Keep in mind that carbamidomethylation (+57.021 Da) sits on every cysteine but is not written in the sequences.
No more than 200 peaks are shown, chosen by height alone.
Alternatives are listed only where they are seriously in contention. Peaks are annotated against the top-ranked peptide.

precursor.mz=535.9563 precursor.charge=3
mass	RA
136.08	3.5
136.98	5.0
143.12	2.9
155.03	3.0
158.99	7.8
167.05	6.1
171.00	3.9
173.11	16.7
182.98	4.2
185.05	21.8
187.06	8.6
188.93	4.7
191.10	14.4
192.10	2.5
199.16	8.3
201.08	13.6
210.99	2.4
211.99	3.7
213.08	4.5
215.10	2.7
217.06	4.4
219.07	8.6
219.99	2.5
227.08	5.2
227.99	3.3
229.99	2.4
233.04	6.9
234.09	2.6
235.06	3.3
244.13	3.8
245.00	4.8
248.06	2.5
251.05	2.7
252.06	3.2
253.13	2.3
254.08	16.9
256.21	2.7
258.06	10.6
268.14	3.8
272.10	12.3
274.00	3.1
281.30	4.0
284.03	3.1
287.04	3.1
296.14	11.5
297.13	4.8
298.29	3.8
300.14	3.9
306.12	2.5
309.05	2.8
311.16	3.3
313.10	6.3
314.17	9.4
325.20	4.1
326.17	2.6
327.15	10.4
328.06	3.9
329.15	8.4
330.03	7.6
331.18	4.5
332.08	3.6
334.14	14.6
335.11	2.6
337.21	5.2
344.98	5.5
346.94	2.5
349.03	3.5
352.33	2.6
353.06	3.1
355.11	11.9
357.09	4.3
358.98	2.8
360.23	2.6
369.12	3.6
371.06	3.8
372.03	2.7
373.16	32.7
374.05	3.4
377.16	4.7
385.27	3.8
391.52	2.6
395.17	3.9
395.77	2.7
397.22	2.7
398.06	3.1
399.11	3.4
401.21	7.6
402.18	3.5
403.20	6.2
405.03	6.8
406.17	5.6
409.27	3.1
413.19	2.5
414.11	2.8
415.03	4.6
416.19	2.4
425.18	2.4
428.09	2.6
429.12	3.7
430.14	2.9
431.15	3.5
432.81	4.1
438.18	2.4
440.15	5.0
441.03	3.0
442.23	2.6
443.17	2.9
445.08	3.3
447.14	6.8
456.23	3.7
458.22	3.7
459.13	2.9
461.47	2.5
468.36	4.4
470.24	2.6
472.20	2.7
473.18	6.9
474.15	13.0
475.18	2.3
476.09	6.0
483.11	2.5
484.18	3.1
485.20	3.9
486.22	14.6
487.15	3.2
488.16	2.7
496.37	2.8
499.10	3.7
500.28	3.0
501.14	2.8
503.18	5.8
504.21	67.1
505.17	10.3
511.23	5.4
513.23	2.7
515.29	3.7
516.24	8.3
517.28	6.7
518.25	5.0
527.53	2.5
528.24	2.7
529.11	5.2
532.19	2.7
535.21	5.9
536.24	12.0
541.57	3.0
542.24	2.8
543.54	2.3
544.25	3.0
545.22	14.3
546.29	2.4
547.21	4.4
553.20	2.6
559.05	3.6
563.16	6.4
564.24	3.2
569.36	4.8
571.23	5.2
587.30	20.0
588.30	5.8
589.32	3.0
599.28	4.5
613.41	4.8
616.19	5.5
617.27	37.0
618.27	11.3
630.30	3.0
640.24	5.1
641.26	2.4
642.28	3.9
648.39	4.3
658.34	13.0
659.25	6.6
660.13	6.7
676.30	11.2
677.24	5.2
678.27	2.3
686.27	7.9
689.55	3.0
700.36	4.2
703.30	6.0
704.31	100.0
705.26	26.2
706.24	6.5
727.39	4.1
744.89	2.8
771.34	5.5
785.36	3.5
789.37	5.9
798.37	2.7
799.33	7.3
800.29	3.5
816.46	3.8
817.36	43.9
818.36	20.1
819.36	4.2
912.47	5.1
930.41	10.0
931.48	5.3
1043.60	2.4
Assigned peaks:
- y1, 185.05
- y2, 272.10
- y3, 373.16
- y3^2, 187.06
- y4, 504.21
- y5, 617.27
- y6, 704.31
- y7, 817.36
- y8, 930.41
- y9, 1043.60
- b2, 219.07
- b3, 334.14
- b6, 563.16
- b7, 676.30
- b8, 789.37
- y2-H2O, 254.08
- y3-H2O, 355.11
- b2-H2O, 201.08
- b6-H2O, 545.22
- a2, 191.10
- y4-H2O or b10-H2O^2, 486.22
- y3 iso1, 374.05
- y4 iso1, 505.17
- b6-H2O iso1, 546.29
- b6 iso1, 564.24
- y5 iso1, 618.27
- b7 iso1, 677.24
- y6 iso1, 705.26
- y7 iso1, 818.36
- y8 iso1, 931.48
Candidate: FADAASLLLSLMTSR(+10.01)
Conf.: 99%
PTMs: a heavy SILAC label on R15; Theoretical neutral mass: 1604.8471 Da; Precursor error: -0.0 ppm; Precursor neutral mass: 1604.847 Da; Order not fixed by the main ion series: F1-A2, A4-S6

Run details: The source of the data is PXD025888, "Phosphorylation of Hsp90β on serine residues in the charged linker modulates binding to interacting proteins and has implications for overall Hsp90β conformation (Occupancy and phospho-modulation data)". Taxonomy: Homo sapiens. The experiment used Orbitrap Fusion as its mass spectrometer. Expect fragment mass errors of up to 0.5 m/z.